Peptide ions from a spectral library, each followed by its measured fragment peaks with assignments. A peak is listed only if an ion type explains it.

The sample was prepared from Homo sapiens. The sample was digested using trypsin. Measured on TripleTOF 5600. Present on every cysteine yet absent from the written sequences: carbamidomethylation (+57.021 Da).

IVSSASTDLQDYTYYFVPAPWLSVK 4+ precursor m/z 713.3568
86.096 17 imm. L/I
120.079 19 imm. F
136.076 25 imm. Y
169.098 4 int. PA
185.163 19 a2
213.163 8 b2
333.211 10 y3
362.135 10 int. DYT-H2O
365.217 9 y6++
380.144 5 int. DYT
428.184 5 int. YTY
446.296 8 y4
449.268 10 y8++
458.262 9 b5
632.379 6 y5
652.345 5 int. PAPWLS
711.424 4 y6-H2O
729.430 41 y6
761.368 14 b8
800.453 8 y7
856.424 7 b9-H2O
874.442 4 b9
897.529 100 y8
1002.518 5 b10
1117.533 7 b11
1143.641 6 y10
How sure: confident